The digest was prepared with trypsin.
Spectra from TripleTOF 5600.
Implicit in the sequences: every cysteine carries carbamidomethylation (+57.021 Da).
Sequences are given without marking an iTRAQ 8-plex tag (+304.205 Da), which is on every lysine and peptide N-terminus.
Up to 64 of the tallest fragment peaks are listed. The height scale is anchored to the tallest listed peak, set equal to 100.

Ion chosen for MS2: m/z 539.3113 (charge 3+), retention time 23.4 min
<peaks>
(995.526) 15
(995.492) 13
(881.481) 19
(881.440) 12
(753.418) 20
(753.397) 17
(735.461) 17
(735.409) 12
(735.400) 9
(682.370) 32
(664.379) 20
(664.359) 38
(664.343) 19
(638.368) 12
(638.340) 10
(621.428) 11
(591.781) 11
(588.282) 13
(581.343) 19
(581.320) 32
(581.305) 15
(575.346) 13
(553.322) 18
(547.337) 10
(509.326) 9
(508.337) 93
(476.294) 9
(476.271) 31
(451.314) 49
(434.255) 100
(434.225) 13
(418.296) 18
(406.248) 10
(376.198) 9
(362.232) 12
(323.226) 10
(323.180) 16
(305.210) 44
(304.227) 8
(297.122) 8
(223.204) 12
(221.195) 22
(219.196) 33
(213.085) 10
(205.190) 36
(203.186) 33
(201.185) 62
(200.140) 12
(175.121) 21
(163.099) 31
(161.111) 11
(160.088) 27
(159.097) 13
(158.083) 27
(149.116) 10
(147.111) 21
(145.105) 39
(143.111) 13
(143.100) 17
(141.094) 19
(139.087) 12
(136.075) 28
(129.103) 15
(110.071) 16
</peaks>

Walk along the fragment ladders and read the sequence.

Precursor (3+) at m/z 539.3113: neutral mass 1614.912 Da.

From the C-terminus, the y series, with water plus one proton (19.018) as its origin:
y1 451.314: +432.296 = K(+304.21)
y2 508.337: +57.023 = G
y3 621.428: +113.091 = L/I
y4 735.461: +114.033 = N
Remainder from the last y ion to MH+: 880.46 = an open gap

b series | from N-terminus | start H+ (1.007):
b1 434.255: +433.248 = E with the terminal +304.21
b2 581.320: +147.065 = F
b3 682.370: +101.050 = T
b4 753.418: +71.048 = A
b5 881.481: +128.063 = Q
b6 995.526: +114.045 = N
From the last b ion to the whole peptide (MH+, less water): 602.38 = an open gap

With a calculated mass of 1614.919 Da, EFTAQNLGK is the matched peptide. The steps do not tell L from I, so the letters chosen there are not shown by the ladders.

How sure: confident
Marked peaks: 451.31 = y1; 508.34 = y2; 621.43 = y3; 735.46 = y4; 434.26 = b1; 581.32 = b2; 682.37 = b3; 753.42 = b4; 881.48 = b5; 995.53 = b6; 664.36 = b3-H2O; 735.40 = b4-H2O; 553.32 = a2; 305.21 = whole tag